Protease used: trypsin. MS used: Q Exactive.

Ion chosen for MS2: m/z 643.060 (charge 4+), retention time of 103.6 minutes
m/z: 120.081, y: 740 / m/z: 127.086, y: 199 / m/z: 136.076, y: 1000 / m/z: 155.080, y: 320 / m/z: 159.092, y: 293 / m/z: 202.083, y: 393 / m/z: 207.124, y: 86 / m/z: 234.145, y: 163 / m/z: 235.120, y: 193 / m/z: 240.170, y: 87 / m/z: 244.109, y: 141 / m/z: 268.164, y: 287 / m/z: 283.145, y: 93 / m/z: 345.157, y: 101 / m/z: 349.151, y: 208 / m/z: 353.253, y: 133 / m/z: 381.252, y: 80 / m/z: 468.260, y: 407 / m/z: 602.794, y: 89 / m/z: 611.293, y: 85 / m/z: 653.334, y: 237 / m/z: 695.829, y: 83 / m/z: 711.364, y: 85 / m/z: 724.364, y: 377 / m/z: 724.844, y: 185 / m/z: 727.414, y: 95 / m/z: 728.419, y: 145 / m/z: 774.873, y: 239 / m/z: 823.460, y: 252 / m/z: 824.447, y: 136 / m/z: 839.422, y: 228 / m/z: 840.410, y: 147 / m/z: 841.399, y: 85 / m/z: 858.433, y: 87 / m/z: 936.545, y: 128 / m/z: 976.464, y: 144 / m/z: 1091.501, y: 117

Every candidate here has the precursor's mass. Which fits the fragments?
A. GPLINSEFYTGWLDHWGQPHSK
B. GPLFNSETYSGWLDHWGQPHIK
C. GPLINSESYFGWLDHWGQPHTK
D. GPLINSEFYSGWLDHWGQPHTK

The answer is A.

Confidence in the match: 99%
Ions assigned:
immonium F	120.081
a2+	127.086
immonium Y	136.076
b2+	155.080
immonium W	159.092
internal NS	202.083
internal PH-CO	207.124
y2+	234.145
internal PH	235.120
a3+	240.170
internal GW	244.109
b3+	268.164
internal TGW	345.157
a4+	353.253
b4+	381.252
y4+	468.260
y10++	602.794
y6+	653.334
y11++	695.829
b7+	711.364
y13++	774.873
y7+	839.422
b8-H2O+	840.410
b8-NH3+	841.399
b8+	858.433
y8+	976.464
y9+	1091.501